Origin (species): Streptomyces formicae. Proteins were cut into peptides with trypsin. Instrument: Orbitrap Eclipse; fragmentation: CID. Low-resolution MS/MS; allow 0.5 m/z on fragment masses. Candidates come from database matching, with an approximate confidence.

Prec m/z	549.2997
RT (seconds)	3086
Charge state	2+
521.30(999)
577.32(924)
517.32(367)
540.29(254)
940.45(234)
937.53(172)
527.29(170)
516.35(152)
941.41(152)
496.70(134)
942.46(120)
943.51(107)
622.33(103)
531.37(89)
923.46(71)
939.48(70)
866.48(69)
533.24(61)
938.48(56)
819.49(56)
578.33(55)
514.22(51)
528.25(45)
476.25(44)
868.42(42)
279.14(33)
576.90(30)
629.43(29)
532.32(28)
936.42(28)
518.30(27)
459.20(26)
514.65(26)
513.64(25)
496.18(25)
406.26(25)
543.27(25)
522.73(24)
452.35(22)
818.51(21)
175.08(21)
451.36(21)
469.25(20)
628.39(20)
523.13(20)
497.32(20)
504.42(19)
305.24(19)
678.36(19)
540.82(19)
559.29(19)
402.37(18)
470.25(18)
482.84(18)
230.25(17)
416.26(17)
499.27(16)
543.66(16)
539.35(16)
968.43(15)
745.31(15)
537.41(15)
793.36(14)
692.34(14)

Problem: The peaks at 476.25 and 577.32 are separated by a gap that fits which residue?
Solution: They sit 101.07 apart, and that matches threonine (T) (residue mass 101.05).

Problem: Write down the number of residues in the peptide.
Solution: 7 residues long.

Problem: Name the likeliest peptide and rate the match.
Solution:
1. [TMTpro]-TDTPFGR (confidence 98%)

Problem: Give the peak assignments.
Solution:
175.08,y1
476.25,y4
577.32,y5
406.26,b1
521.30,b2
622.33,b3
866.48,b5
923.46,b6
459.20,y4-NH3
540.29,prec-H2O++
578.33,y5 13C

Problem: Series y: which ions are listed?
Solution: y1, y4 and y5.